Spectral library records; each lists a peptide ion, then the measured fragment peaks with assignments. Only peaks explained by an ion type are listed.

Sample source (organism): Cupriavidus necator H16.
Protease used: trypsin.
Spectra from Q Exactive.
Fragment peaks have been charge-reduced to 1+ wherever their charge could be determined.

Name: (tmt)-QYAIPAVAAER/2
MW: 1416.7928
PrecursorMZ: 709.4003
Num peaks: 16
112.0880 7 Imm-R-17
158.0935 8 y1-17
175.1201 56 y1
230.1717 100 cleaved tag
268.1673 13 int. PAV
330.2358 22 a1
339.2043 8 int. PAVA
358.2309 39 b1
521.2949 24 b2
592.3316 49 b3
705.4161 48 b4
713.3952 45 y7
826.4811 9 y8
873.5070 14 b6
897.5166 16 y9
1060.5815 31 y10
Certainty: 0.99

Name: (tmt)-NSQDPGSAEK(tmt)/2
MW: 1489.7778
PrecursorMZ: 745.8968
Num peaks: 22
230.1717 30 cleaved tag
316.2212 2 a1
344.2152 8 b1
376.2780 12 y1
403.2536 3 a2
431.2482 5 b2
505.3206 4 y2
531.3122 2 a3
559.3063 5 b3
576.3597 2 y3
657.3065 3 b4-17
663.3939 2 y4
674.3336 47 b4
720.4113 3 y5
799.4537 2 y6-18
817.4655 51 y6
915.4451 2 b7
932.4920 2 y7
986.4816 2 b8
1115.5247 3 b9
1147.5853 2 y9
1490.7913 100 prec
Certainty: 0.99

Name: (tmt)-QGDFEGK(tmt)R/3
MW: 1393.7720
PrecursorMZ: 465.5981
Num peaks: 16
101.0721 6 Imm-Q
102.0561 9 Imm-E
112.0881 11 Imm-R-17
120.0819 32 Imm-F
158.0936 9 y1-17
175.1203 44 y1
230.1718 48 cleaved tag
358.2310 8 b1
415.2542 8 b2
530.2800 42 b3
572.3751 10 y3-17
589.4023 23 y3
677.3486 7 b4
865.5139 50 y5
1037.5623 7 y7
1394.7867 100 prec
Certainty: 0.99

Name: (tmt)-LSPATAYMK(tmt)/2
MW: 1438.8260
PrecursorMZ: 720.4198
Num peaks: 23
136.0766 5 Imm-Y
141.1031 3 int. PA-28
169.0981 3 int. PA
230.1718 79 cleaved tag
315.2614 19 a1
343.2563 30 b1
376.2779 25 y1
402.2937 8 a2
430.2888 26 b2
507.3191 13 y2
570.3839 3 a4
598.3792 4 b4
670.3815 12 y3
699.4271 6 b5
741.4185 9 y4
770.4644 8 b6
842.4683 7 y5
913.5051 3 y6
933.5270 6 b7
1010.5569 22 y7
1064.5674 4 b8
1097.5889 16 y8
1439.8353 100 prec
Certainty: 0.99